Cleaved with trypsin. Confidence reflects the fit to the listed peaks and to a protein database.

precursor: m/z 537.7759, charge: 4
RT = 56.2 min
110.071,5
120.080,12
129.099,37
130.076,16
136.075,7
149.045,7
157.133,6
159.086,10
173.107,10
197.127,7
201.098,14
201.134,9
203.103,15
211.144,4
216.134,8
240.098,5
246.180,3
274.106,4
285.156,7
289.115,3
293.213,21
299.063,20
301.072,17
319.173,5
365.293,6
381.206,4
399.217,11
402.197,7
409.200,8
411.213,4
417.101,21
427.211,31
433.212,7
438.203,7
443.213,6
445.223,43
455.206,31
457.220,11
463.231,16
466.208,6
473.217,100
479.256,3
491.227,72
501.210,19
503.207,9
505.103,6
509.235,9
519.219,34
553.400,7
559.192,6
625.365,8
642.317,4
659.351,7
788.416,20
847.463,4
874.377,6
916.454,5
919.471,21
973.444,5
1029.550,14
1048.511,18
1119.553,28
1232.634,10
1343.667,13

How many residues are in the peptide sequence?
The peptide is 18 residues long.

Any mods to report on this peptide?
No, nothing to report.

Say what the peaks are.
y(9) 1119.553
y(7) 919.471
y(8) 1048.511
b(9) 1029.550
y(11)-NH3 1343.667
y(10) 1232.634
y(5) 625.365
b(2) 216.134
immonium Y 136.075
b(6) 659.351
immonium H 110.071
b(8) 916.454
b(6)-NH3 642.317
y(2) 246.180

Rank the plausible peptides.
SKWLSGEQLAEMYHELVK (0.99)

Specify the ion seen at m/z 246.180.
Assignment for m/z 246.180: y(2), i.e. the last 2 residues (VK), charge 1+.

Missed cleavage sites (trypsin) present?
Number missed: 1, directly after K2.

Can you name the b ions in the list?
b2, b6, b8 and b9.